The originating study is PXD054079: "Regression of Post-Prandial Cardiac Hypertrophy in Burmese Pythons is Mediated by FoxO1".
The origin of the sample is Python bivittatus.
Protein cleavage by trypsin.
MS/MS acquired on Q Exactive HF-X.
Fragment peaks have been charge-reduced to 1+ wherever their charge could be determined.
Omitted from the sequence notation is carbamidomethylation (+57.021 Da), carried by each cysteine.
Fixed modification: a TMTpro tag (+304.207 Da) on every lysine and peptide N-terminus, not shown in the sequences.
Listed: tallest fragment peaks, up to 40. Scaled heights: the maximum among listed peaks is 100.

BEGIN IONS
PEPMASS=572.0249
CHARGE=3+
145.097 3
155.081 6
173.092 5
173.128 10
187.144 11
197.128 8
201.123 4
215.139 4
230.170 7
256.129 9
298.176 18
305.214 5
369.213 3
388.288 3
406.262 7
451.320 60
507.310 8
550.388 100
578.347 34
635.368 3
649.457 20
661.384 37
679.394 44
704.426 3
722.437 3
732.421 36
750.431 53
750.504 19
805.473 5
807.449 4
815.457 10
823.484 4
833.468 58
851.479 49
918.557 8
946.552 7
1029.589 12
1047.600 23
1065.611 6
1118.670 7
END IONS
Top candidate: TTATATLTVVK, probability 99%
PTMs: only the fixed ones; Molecular formula: C64[13C]14H138N14[15N]4O23; Monoisotopic mass: 1713.0533 Da; Precursor error: -0.3 ppm; Intensity explained: 87%; Bond coverage: 10 of 10; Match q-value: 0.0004; Taxon: Python bivittatus; Precursor neutral mass: 1713.053 Da; Residues the ladder does not order: none
Ion assignments:
m/z 145.097: int TA-CO
m/z 155.081: int TA-H2O
m/z 173.092: int TA
m/z 173.128: int TV-CO
m/z 187.144: int TL-CO
m/z 197.128: int TL-H2O
m/z 201.123: int TV
m/z 215.139: int TL
m/z 305.214: whole tag
m/z 406.262: b(1)
m/z 451.320: y(1)
m/z 507.310: b(2)
m/z 550.388: y(2)
m/z 578.347: b(3)
m/z 649.457: y(3)
m/z 661.384: b(4)-H2O
m/z 679.394: b(4)
m/z 722.437: a(5)
m/z 732.421: b(5)-H2O
m/z 750.431: b(5)
m/z 750.504: y(4)
m/z 823.484: a(6)
m/z 833.468: b(6)-H2O
m/z 851.479: b(6)
m/z 946.552: b(7)-H2O
m/z 1047.600: b(8)-H2O
m/z 1065.611: b(8)